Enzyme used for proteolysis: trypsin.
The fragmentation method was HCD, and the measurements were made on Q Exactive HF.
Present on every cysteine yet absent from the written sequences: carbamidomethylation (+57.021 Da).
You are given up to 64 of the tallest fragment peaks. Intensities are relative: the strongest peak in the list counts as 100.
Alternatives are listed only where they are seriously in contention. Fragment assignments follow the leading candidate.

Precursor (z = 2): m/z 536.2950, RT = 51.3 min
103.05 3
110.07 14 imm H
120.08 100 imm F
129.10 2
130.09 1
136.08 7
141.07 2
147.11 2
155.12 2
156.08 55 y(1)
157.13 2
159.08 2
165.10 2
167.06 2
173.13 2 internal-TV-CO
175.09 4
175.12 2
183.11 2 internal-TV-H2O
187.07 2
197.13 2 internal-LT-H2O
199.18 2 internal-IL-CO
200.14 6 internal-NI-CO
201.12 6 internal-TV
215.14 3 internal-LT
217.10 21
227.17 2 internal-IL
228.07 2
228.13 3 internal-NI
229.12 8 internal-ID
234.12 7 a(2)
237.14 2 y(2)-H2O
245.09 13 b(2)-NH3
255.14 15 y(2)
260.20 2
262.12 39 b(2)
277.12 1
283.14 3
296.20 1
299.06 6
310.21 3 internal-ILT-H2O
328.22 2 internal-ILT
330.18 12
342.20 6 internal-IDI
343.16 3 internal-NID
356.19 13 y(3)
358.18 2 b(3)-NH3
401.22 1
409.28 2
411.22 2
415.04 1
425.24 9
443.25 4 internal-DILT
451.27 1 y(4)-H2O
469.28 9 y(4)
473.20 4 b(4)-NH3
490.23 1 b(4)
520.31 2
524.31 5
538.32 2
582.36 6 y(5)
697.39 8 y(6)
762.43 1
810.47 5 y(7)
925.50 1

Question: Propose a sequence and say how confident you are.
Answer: FNIDILTVH - 0.99

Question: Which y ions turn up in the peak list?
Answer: y1, y2, y3, y4, y5, y6 and y7.